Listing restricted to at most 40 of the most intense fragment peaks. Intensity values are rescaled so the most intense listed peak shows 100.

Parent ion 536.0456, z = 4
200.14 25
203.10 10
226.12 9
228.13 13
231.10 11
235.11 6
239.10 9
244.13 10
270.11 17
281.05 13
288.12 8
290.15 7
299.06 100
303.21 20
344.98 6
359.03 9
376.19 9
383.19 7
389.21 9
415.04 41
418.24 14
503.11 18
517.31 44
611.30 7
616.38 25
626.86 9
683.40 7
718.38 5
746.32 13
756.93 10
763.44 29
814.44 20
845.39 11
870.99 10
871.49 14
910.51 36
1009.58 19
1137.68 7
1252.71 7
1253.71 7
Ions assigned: y2 = 303.21, y3 = 418.24, y4 = 517.31, y5 = 616.38, y6 = 763.44, y7 = 910.51, y8 = 1009.58, y9 = 1137.68, y10 = 1252.71, y10 2+ = 626.86, y11 2+ = 683.40, y12 2+ = 756.93, y13 2+ = 814.44, y14 2+ = 870.99, b4-H2O = 383.19, b6-H2O = 611.30, internal-TE-CO = 203.10, internal-TE = 231.10, internal-DK = 244.13, internal-GTE-H2O = 270.11, internal-GTE = 288.12, internal-LDF = 376.19, y14 2+ isotope = 871.49, y10 isotope = 1253.71
Match: LGTELDFIDKVFFVVDRK (confidence 99%)
Elemental formula: C101H157N23O28
Monoisotopic mass: 2140.1568 Da
Matched intensity: 55%
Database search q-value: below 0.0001
Species: Chlorobaculum tepidum
Precursor neutral mass: 2140.153 Da
Residues the ladder does not order: L1-E4, R17-K18

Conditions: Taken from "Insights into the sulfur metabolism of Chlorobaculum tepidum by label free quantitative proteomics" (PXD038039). Sample species: Chlorobaculum tepidum TLS. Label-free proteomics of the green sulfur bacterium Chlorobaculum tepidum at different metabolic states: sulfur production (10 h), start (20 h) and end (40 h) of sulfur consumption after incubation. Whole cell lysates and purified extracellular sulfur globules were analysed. Conditions of this sample: material: whole cell lysate; time: 20 hours post incubation. Enzyme: trypsin. Frag. method: HCD.